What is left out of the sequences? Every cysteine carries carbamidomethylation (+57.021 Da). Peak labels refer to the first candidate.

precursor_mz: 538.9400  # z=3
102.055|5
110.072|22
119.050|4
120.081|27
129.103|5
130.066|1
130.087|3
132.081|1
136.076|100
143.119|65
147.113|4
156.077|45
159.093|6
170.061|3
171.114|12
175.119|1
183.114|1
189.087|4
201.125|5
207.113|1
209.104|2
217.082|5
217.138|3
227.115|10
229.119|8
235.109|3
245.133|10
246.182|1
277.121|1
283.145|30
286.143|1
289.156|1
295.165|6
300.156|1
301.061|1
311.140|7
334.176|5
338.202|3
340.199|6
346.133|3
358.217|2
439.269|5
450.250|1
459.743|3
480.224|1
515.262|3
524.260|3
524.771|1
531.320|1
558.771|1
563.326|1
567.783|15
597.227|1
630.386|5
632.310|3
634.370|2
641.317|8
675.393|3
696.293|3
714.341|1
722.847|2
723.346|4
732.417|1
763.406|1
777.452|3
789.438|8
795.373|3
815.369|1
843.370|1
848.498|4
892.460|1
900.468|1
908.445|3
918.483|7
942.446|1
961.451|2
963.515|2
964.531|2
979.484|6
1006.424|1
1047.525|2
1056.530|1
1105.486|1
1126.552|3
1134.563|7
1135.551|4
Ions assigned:
156.077 y1
227.115 y2
340.199 y3
439.269 y4
675.393 y6
338.202 y6 2+
732.417 y7
789.438 y8
918.483 y9
459.743 y9 2+
1047.525 y10
1134.563 y11
567.783 y11 2+
641.317 y12 2+
722.847 y13 2+
171.114 b2
334.176 b3
209.104 y2-H2O
900.468 y9-H2O
515.262 y10-H2O 2+
558.771 y11-H2O 2+
632.310 y12-H2O 2+
143.119 a2
189.087 internal SE-CO
207.113 internal FS-CO
217.082 internal SE
235.109 internal FS
283.145 internal YF-CO
311.140 internal YF
102.055 Imm-E
110.072 Imm-H
120.081 Imm-F
136.076 Imm-Y
723.346 y13 2+ isotope
Matches: {"GIYFSEEGGHVVLAH": "confident"}
Modified residues: none
Theoretical neutral mass: 1613.7838 Da
Cleavages seen: 12 of 14
From protein: Laminin subunit alpha-3 (LAMA3, Q16787)
Organism: Homo sapiens
Precursor neutral mass: 1613.798 Da

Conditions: Species of origin: Homo sapiens. Sample details: strain: HMEC; material: cell line. How were the ions fragmented? By HCD.